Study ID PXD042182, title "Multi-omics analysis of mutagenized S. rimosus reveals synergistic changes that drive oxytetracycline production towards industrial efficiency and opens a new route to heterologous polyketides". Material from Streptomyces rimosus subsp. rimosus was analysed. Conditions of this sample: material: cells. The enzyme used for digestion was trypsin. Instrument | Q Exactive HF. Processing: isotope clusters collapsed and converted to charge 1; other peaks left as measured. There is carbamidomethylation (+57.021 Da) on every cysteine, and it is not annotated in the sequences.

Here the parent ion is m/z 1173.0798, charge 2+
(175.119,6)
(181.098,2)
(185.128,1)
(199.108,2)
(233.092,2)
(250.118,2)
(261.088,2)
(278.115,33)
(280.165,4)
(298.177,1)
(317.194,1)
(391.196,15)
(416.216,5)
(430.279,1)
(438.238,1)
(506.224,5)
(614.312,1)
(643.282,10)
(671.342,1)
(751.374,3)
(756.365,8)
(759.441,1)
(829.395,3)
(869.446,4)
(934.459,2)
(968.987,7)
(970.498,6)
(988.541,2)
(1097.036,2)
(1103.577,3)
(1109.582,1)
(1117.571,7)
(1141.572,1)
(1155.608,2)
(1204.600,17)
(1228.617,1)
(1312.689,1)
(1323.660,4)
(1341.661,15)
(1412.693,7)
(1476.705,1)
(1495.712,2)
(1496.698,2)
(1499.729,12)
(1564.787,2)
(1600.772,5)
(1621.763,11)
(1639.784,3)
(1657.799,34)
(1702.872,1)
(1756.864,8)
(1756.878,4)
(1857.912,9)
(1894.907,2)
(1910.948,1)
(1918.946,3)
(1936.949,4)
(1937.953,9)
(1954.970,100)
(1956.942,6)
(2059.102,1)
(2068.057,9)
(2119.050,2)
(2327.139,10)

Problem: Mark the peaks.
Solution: 175.119 = y1 +R, 506.224 = y4 +DSE, 643.282 = y5 +H, 756.365 = y6 +L, 869.446 = y7 +L, 970.498 = y8 +T, 1117.571 = y9 +F, 1204.600 = y10 +S, 1341.661 = y11 +H, 671.342 = y11 2+, 1412.693 = y12 +A, 1499.729 = y13 +S, 1600.772 = y14 +T, 1657.799 = y15 +G, 829.395 = y15 2+, 1756.864 = y16 +V, 1857.912 = y17 +T, 2068.057 = y19 +IP, 278.115 = b2 +YN, 391.196 = b3 +I, 1141.572 = b11, 1228.617 = b12 +S, 1476.705 = b14 +FT, 1702.872 = b16 +LL, 1954.970 = b18 +HD, 1323.660 = y11-H2O, 1639.784 = y15-H2O, 261.088 = b2-NH3, 1936.949 = b18-H2O, 1937.953 = b18-NH3, 968.987 = b18-H2O 2+, 250.118 = a2, 181.098 = PT-H2O internal, 199.108 = PT internal, 280.165 = PTV-H2O internal, 298.177 = PTV internal

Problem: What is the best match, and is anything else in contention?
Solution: YNIPTVGTSAHSFTLLHDSER 0.99

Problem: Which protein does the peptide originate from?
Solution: Nicotinate phosphoribosyltransferase (pncB1, A0ABY3Z7S7), residues 199 to 219.

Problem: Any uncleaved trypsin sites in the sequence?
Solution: No.

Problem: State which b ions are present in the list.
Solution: b2, b3, b11, b12, b14, b16 and b18.